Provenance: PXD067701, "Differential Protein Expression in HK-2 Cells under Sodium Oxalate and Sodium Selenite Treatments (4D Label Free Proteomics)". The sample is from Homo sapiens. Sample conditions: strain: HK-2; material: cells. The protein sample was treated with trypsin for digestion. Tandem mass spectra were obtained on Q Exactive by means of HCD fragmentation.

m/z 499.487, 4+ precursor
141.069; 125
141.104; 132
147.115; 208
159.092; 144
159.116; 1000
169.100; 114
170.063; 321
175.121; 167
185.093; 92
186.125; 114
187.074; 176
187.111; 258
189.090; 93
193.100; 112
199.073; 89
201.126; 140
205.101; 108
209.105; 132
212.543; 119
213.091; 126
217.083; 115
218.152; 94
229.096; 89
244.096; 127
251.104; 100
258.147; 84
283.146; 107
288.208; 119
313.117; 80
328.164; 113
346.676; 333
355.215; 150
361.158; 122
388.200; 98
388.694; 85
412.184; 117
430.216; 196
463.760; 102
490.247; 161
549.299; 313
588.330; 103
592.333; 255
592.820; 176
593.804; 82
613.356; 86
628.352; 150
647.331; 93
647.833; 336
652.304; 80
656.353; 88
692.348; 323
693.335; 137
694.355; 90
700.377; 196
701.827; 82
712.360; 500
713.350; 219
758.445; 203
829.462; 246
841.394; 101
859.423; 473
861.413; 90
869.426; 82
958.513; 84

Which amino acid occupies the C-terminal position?
The residue is lysine (K).

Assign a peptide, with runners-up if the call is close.
1) SVADGYSENNVFYGHHAK: confident

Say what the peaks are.
147.115 [y1]; 218.152 [y2]; 355.215 [y3]; 549.299 [y5]; 712.360 [y6]; 859.423 [y7]; 430.216 [y7++]; 958.513 [y8]; 593.804 [y10++]; 701.827 [y12++]; 187.111 [b2]; 258.147 [b3]; 201.126 [y2-NH3]; 693.335 [y12-NH3++]; 169.100 [b2-H2O]; 412.184 [b5-H2O]; 159.116 [a2]; 244.096 [int ADG]; 328.164 [int NNV]

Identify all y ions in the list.
y1, y2, y3, y5, y6, y7, y8, y10 and y12.

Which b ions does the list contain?
b2 and b3.

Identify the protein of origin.
WD repeat-containing protein 1 (WDR1, O75083), residues 517 to 534.